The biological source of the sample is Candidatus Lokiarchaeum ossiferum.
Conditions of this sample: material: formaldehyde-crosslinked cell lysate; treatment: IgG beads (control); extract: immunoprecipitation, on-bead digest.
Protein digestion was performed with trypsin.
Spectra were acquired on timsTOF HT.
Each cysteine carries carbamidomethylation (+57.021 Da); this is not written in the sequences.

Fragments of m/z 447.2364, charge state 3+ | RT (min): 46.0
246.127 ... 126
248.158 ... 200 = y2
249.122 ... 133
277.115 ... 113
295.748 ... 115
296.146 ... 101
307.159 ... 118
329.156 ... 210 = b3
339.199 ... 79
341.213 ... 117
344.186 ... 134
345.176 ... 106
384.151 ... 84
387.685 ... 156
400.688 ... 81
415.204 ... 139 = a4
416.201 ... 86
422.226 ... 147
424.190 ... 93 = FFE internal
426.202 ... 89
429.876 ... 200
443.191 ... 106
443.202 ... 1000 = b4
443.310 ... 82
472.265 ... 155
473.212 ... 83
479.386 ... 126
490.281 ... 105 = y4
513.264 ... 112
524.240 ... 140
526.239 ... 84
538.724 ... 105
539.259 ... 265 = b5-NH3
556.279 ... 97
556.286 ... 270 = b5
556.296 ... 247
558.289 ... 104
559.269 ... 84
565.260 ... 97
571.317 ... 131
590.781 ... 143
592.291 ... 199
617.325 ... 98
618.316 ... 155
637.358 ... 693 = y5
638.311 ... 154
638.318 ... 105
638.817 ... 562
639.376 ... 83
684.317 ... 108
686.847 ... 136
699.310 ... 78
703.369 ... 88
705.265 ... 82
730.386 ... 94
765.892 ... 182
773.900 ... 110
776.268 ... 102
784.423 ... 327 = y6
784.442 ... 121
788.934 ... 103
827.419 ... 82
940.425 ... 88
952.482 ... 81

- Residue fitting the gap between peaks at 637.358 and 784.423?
  The two peaks differ by 147.065; this matches phenylalanine (F), residue mass 147.068.

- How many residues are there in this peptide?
  11 residues.

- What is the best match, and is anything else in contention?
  {"RGDNIFFEITK": 0.99}

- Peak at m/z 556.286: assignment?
  The peak at m/z 556.286 belongs to b5, i.e. the first 5 residues (RGDNI), charge 1+.

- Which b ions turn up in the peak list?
  b3, b4 and b5.

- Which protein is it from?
  Imidazolonepropionase (NEF87_001146, A0ABY6HMX3), residues 65 to 75.